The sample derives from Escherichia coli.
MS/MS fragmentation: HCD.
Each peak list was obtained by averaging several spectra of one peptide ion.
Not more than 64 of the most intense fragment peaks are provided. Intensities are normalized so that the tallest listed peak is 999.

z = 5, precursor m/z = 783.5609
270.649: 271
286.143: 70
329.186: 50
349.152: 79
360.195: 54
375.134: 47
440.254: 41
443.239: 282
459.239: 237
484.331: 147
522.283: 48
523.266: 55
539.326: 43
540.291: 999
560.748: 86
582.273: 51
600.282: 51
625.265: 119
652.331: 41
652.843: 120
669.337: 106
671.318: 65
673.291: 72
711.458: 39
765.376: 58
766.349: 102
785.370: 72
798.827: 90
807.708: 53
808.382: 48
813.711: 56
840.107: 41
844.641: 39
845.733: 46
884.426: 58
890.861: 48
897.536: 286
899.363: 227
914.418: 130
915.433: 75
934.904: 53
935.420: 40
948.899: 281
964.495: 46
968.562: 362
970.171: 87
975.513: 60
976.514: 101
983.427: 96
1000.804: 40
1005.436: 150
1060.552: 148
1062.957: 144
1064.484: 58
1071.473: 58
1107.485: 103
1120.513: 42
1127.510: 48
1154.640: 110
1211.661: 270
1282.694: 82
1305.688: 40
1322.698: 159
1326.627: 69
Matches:
#1 TREGNDFYHEMTDSNVIDKVSLVYGQMN[Deamidated]EPPGNR 0.80
#2 TREGNDFYHEMTDSNVIDKVSLVYGQ[Deamidated]MNEPPGNR 0.05
Localization is not certain.
Source protein: ATP synthase subunit beta (atpD, P0ABB4)
Organism: Escherichia coli
Assignments (best match):
270.649: 271 y5++
286.143: 70 ?
329.186: 50 ?
349.152: 79 int(YGQ)
360.195: 54 ?
375.134: 47 int(QMN[Deamidated])
440.254: 41 ?
443.239: 282 y4
459.239: 237 ?
484.331: 147 ?
522.283: 48 ?
523.266: 55 y5-NH3
539.326: 43 ?
540.291: 999 y5
560.748: 86 b9++
582.273: 51 ?
600.282: 51 ?
625.265: 119 b10++
652.331: 41 ?
652.843: 120 ?
669.337: 106 y6
671.318: 65 ?
673.291: 72 b6
711.458: 39 ?
765.376: 58 ?
766.349: 102 y7-H2O
785.370: 72 ?
798.827: 90 b13++
807.708: 53 ?
808.382: 48 ?
813.711: 56 b21+++
840.107: 41 ?
844.641: 39 ?
845.733: 46 ?
884.426: 58 b23+++
890.861: 48 b15-NH3++
897.536: 286 ?
899.363: 227 b15++
914.418: 130 ?
915.433: 75 ?
934.904: 53 ?
935.420: 40 ?
948.899: 281 b16++
964.495: 46 ?
968.562: 362 ?
970.171: 87 ?
975.513: 60 ?
976.514: 101 ?
983.427: 96 b8
1000.804: 40 ?
1005.436: 150 b17++
1060.552: 148 ?
1062.957: 144 b18++
1064.484: 58 ?
1071.473: 58 ?
1107.485: 103 ?
1120.513: 42 ?
1127.510: 48 ?
1154.640: 110 ?
1211.661: 270 ?
1282.694: 82 ?
1305.688: 40 ?
1322.698: 159 ?
1326.627: 69 ?